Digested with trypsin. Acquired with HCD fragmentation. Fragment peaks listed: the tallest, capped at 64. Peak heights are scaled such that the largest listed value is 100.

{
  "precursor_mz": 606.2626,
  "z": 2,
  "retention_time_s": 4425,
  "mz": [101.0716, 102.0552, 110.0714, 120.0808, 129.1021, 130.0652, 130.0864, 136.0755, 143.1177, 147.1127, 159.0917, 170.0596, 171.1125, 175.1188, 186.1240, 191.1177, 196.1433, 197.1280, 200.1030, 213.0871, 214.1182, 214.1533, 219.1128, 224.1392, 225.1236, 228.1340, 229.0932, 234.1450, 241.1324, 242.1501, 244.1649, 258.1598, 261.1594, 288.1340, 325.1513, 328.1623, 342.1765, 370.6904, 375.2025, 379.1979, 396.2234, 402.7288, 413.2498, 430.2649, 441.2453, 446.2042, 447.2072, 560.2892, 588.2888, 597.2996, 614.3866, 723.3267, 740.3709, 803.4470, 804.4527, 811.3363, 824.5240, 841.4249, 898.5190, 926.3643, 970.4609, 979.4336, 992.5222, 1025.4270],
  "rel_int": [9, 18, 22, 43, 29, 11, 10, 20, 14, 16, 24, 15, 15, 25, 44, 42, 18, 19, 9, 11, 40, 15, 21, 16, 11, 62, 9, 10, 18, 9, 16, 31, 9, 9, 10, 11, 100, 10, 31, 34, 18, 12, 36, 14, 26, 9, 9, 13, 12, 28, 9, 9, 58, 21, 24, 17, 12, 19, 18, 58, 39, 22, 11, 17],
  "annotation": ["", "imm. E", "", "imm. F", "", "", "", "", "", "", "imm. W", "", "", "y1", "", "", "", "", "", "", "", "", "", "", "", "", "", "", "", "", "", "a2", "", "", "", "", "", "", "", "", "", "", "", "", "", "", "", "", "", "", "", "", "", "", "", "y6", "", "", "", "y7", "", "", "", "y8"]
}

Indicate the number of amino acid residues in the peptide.
9 residues.

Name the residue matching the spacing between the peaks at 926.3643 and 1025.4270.
With a residue mass of 99.0684, valine (V) matches the gap of 99.0627.

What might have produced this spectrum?
WVDC(+57.02)FAEER (99%)

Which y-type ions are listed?
y1, y6, y7 and y8.

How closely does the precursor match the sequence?
Error in ppm: +2.4 (calculated m/z 606.2611).